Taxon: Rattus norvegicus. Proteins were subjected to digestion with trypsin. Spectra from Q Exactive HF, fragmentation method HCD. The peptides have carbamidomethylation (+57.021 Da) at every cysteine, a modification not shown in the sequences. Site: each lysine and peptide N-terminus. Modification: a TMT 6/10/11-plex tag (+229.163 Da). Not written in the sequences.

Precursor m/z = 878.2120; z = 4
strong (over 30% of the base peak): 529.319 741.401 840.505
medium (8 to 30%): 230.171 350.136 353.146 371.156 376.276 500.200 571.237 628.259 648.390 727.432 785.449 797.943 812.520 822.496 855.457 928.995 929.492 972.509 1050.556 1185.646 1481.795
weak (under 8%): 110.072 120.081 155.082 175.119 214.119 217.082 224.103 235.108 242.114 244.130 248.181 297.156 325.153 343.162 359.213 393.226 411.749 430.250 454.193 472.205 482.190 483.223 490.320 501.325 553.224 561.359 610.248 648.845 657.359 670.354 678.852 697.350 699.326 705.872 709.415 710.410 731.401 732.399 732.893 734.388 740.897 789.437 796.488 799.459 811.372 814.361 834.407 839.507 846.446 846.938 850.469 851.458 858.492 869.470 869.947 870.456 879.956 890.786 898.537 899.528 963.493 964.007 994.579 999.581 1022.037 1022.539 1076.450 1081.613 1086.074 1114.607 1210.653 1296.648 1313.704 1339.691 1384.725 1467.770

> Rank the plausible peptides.
EAVPTLPGSEEAGVSFDLPAQADTLHSANK (confidence 99%)

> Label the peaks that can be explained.
376.276 [y1], 490.320 [y2], 561.359 [y3], 648.390 [y4], 785.449 [y5], 393.226 [y5 2+], 898.537 [y6], 999.581 [y7], 1114.607 [y8], 1185.646 [y9], 1313.704 [y10], 657.359 [y10 2+], 1481.795 [y12], 741.401 [y12 2+], 797.943 [y13 2+], 855.457 [y14 2+], 928.995 [y15 2+], 972.509 [y16 2+], 1022.037 [y17 2+], 1050.556 [y18 2+], 1086.074 [y19 2+], 890.786 [y24 3+], 359.213 [b1], 430.250 [b2], 529.319 [b3], 840.505 [b6], 994.579 [b8], 1081.613 [b9], 1210.653 [b10], 1339.691 [b11], 1467.770 [b13], 648.845 [y10-NH3 2+], 732.399 [y12-H2O 2+], 732.893 [y12-NH3 2+], 789.437 [y13-NH3 2+], 846.446 [y14-H2O 2+], 846.938 [y14-NH3 2+], 963.493 [y16-H2O 2+], 709.415 [b5-H2O], 822.496 [b6-H2O], 501.325 [a3], 155.082 [internal PG], 217.082 [internal SE], 224.103 [internal PGS-H2O], 235.108 [internal SF], 242.114 [internal PGS], 244.130 [internal GVS], 297.156 [internal PAQ], 350.136 [internal SFD], 371.156 [internal PGSE], 483.223 [internal PAQAD], 500.200 [internal PGSEE], 571.237 [internal PGSEEA], 110.072 [imm(H)], 120.081 [imm(F)], 230.171 [intact tag], 929.492 [y15 2+ isotope], 1022.539 [y17 2+ isotope]